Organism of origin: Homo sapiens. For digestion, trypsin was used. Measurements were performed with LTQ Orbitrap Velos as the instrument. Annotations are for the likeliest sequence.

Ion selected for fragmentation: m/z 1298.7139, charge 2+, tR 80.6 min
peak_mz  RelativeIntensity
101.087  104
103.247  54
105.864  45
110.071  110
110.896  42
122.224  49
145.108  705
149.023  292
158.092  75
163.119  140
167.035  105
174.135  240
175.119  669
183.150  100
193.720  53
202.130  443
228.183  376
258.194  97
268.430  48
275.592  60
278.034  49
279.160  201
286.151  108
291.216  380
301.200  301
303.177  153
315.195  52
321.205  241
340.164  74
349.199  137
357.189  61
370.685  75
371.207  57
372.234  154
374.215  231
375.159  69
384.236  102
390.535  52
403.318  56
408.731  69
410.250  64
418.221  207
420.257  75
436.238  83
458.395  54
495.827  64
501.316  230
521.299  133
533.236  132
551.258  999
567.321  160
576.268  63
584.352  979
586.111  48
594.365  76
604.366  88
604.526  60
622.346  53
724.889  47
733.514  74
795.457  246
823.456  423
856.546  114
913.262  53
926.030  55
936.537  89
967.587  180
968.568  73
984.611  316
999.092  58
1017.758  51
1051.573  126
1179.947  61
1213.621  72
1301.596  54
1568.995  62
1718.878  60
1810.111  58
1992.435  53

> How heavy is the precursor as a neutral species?
The m/z less the proton mass (1.00728), all multiplied by 2, is 2595.413 Da.

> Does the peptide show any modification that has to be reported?
Yes, as follows: an iTRAQ 4-plex tag on the N-terminus, an iTRAQ 4-plex tag on K5 and an iTRAQ 4-plex tag on K14.

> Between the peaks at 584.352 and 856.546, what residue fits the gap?
Gap 272.194: lysine (K) with an iTRAQ 4-plex tag, residue mass 272.197.

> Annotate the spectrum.
ion	m/z
y1 +R	175.119
y2 +Q	303.177
y3 +A	374.215
y5 +PL	584.352
y6 +K(itraq4)	856.546
y7 +Q	984.611
b1 +(itraq4)-G	202.130
b2 +F	349.199
b4 +SD	551.258
b5 +K(itraq4)	823.456
b6 +L	936.537
b7 +D	1051.573
y1-NH3	158.092
y2-NH3	286.151
y3-NH3	357.189
y5-NH3	567.321
y7-NH3	967.587
b3-H2O	418.221
a1	174.135
a2	321.205
a5	795.457
DK(itraq4)L internal	501.316
whole tag	145.108

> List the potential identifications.
1. (itraq4)-GFSDK(itraq4)LDFLEGDQK(itraq4)PLAQR (high, 99%)

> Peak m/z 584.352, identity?
For m/z 584.352, the assignment is y5: the last 5 residues (PLAQR), charge 1+.

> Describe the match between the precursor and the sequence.
Calculated m/z: 1298.7084; error: +4.2 ppm.